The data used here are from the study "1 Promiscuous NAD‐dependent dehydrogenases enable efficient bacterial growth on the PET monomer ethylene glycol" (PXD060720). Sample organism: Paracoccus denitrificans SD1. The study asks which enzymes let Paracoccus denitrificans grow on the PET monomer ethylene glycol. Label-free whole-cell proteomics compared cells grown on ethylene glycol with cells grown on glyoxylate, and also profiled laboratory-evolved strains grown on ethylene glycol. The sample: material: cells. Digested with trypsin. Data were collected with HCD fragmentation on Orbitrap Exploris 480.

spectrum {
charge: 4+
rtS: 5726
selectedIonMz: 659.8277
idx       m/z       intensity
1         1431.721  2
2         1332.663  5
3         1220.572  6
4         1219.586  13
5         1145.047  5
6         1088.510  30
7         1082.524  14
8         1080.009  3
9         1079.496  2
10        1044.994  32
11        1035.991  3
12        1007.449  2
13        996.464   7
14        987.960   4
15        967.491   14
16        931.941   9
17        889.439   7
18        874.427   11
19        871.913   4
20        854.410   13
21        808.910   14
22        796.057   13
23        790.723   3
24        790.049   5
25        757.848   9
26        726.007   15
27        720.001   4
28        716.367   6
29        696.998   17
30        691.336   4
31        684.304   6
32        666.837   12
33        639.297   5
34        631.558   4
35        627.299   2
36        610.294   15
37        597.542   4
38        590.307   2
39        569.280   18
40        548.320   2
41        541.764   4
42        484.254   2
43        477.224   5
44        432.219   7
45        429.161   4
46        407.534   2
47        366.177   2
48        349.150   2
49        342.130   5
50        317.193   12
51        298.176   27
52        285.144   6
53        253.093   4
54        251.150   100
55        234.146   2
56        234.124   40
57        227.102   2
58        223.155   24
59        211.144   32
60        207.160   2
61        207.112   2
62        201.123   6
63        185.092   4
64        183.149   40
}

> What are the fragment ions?
int. PL-CO: 183.149
int. SP: 185.092
int. LS: 201.123
int. PL: 211.144
a2: 223.155
int. PE: 227.102
b2: 251.150
int. HD: 253.093
y5^2: 285.144
int. PLS: 298.176
y3: 317.193
int. PED: 342.130
int. LHD: 366.177
int. SPED: 429.161
y4: 432.219
y9^2: 484.254
y10^2: 541.764
b5: 548.320
y5: 569.280
y11^2: 610.294
y23^4: 631.558
int. PLSPED: 639.297
y12^2: 666.837
y6: 684.304
y19^3: 696.998
y13^2: 716.367
y20^3: 726.007
y22^3: 796.057
y15^2: 808.910
y8: 854.410
y16^2: 874.427
b8: 889.439
y17^2: 931.941
y9: 967.491
y18-NH3^2: 987.960
y18^2: 996.464
y19-H2O^2: 1035.991
y19^2: 1044.994
y20-H2O^2: 1079.496
y20-NH3^2: 1080.009
y10: 1082.524
y20^2: 1088.510
y21^2: 1145.047
y11: 1219.586
y12: 1332.663
y13: 1431.721

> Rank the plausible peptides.
LHPLSPEDMGQVLHDLGLDHDAAR
Confidence in the match: almost certain, 99%